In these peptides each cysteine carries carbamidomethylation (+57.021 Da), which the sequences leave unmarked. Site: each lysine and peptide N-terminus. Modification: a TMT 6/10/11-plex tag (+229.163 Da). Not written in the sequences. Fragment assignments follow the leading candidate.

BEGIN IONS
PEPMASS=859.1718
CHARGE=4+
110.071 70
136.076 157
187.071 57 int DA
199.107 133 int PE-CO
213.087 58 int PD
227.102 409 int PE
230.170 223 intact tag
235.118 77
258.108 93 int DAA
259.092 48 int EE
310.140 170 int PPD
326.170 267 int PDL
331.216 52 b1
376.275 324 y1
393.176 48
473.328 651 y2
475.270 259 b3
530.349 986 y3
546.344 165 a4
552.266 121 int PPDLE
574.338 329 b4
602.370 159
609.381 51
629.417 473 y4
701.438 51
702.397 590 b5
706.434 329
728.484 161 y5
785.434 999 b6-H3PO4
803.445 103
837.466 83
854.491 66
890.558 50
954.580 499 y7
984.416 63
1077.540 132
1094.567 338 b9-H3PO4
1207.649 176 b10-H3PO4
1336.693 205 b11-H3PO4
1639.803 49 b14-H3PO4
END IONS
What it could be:
- TGSVQT(+79.97)PPDLESSEEVDAAEGAPEVVGPK | 98%
Monoisotopic mass: 3432.6591 Da
Share of listed intensity explained: 84%
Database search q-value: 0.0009
Protein match: Protein ITPRID2 (ITPRID2, P28290)
Protein positions: 1163-1191
Order not shown by the fragments: G2-S3, T6-A22, P23-E24

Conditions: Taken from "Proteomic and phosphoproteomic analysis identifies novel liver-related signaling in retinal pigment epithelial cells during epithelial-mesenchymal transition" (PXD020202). Sample origin: Homo sapiens. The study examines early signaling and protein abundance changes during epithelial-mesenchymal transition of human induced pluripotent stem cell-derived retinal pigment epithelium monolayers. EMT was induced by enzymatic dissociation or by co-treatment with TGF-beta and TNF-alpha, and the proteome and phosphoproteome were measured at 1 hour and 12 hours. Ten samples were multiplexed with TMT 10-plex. Recorded for this sample: strain: hiPSC-derived retinal pigment epithelium (from IMR-90 fibroblast iPSCs); material: cells. The proteins had been digested by trypsin. Source instrument: Q Exactive. Processing: isotope clusters collapsed and converted to charge 1; other peaks left as measured.